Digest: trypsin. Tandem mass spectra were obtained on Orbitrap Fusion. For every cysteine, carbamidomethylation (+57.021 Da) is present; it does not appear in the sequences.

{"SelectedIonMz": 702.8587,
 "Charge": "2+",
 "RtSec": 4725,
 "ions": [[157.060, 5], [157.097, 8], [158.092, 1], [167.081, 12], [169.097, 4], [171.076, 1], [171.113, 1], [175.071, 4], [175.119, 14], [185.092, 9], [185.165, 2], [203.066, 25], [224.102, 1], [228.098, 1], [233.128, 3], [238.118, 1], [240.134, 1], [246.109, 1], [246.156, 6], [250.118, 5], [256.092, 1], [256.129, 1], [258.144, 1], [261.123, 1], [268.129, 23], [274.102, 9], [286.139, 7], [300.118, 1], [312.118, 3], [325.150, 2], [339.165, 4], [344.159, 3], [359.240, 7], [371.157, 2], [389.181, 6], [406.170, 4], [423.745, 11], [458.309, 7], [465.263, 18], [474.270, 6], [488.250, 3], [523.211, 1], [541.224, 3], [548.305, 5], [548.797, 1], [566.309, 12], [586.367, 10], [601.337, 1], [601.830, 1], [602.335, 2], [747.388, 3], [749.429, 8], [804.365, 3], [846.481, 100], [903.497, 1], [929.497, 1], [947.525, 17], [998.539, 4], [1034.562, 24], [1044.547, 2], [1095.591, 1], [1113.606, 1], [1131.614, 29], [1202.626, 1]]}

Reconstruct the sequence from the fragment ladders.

Precursor: m/z 702.8587; charge: 2+; neutral mass: 1403.703 Da.

y ions in order from the C-terminus, measured from water plus a proton (19.018):
y1 175.119: +156.101 = R
y2 246.156: +71.037 = A
y3 359.240: +113.084 = L/I
y4 458.309: +99.069 = V
y5 586.367: +128.058 = Q
y6 749.429: +163.062 = Y
y7 846.481: +97.052 = P
y8 947.525: +101.044 = T
y9 1034.562: +87.037 = S
y10 1131.614: +97.052 = P
Remainder from the last y ion to MH+: 273.10 = a gap that could be C(+57.02) + L/I, or S + W

b ladder from the N-terminus, baseline proton = 1.007:
b2 203.066: +202.059 = a gap that could be A + M, or D + S
b3 274.102: +71.036 = A
b4 371.157: +97.055 = P

That gives {202.059}APSTPYQVLAR; these steps do not settle the rest. L stands for leucine or isoleucine, which have the same mass.

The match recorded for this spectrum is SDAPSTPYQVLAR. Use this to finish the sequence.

SD accounts for the 202.059 gap (calc. 202.059).
Whole peptide: calculated 1403.704 Da, measured 1403.703.

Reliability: confident, 99%
Identified fragments: y7 (846.481), y10 (1131.614), b2 (203.066), y9 (1034.562), PST-H2O internal (268.129), y8-H2O++ (465.263), y8 (947.525), y1 (175.119), y10++ (566.309), PS-H2O internal (167.081), y7++ (423.745), y5 (586.367), b3 (274.102), PS internal (185.092), y6 (749.429), PS-CO internal (157.097), y4 (458.309), PST internal (286.139), y3 (359.240), PYQ internal (389.181), y8++ (474.270), y2 (246.156), a2 (175.071), AP internal (169.097), PYQV internal (488.250), PY-CO internal (233.128), b6-H2O (541.224), b4 (371.157), y11++ isotope (602.335), y10-H2O (1113.606), a3 (246.109), b3-H2O (256.092), y11++ (601.830), PY internal (261.123), PYQVL internal (601.337), APS-H2O internal (238.118), y1-NH3 (158.092), APS internal (256.129)